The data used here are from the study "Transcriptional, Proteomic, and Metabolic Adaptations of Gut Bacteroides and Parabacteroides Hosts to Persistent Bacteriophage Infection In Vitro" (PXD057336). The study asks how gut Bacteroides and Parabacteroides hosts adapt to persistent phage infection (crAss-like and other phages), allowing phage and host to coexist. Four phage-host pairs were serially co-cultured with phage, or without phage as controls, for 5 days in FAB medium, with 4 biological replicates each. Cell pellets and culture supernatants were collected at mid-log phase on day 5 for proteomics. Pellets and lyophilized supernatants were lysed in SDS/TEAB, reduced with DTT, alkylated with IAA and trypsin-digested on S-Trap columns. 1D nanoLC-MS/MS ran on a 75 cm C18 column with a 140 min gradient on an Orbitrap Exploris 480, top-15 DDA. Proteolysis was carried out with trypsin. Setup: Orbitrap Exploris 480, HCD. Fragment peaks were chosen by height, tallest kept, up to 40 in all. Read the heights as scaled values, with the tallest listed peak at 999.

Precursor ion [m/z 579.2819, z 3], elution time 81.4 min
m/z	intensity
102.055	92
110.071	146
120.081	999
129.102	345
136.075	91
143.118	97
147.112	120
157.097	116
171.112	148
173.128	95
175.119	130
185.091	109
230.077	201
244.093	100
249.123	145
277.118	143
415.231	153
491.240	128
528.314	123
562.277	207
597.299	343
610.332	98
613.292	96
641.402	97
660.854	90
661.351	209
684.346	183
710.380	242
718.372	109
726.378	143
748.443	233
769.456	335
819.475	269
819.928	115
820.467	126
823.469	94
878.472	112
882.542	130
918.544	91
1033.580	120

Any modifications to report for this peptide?
No reportable modification.

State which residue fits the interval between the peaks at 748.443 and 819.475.
Measured gap 71.032 versus residue mass 71.037: a match to alanine (A).

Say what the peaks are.
* 175.119 = y(1)
* 748.443 = y(6)
* 819.475 = y(7)
* 918.544 = y(8)
* 1033.580 = y(9)
* 610.332 = y(10) 2+
* 660.854 = y(11) 2+
* 718.372 = y(12) 2+
* 230.077 = b(2)
* 120.081 = imm. F

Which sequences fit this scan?
DNADTWDVAGFIQKR (confidence 99%)
Probable co-eluting peptide: EFIGAIIGPGGK/2 at m/z 579.83, with y(1) 147.112, b(2) 277.118, y(5) 415.231, y(6) 528.314, y(9) 769.456, y(10) 882.542